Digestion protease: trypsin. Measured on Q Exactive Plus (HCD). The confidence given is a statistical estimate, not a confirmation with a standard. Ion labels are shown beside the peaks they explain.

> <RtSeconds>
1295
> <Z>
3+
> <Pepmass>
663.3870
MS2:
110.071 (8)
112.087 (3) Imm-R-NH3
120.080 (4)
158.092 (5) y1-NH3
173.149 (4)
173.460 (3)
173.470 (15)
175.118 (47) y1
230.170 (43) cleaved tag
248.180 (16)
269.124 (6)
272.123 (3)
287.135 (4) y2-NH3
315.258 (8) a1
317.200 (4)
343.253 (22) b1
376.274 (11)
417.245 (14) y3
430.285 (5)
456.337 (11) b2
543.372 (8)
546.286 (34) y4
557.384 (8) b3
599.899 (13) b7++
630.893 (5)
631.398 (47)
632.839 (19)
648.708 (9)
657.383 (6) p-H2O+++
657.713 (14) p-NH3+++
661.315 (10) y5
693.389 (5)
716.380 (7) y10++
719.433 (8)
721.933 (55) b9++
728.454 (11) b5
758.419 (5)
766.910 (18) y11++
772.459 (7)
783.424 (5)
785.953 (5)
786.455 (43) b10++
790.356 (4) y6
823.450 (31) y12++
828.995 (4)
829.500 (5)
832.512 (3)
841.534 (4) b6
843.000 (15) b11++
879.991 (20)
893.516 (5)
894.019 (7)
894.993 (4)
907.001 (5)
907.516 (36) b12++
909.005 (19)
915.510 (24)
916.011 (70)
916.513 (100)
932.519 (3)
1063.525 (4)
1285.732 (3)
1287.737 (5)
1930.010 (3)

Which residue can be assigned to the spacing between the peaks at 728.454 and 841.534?
That is a gap of 113.080, so it matches leucine or isoleucine (L/I) (residue mass 113.084).

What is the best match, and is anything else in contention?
{"(+229.16)-LLTGNLK(+229.16)EDEIER": "confident"}

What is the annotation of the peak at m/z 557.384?
m/z 557.384: b3, the first 3 residues (LLT), charge 1+.

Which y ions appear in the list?
y1, y3, y4, y5, y6, y10, y11 and y12.

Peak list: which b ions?
b1, b2, b3, b5, b6, b7, b9, b10, b11 and b12.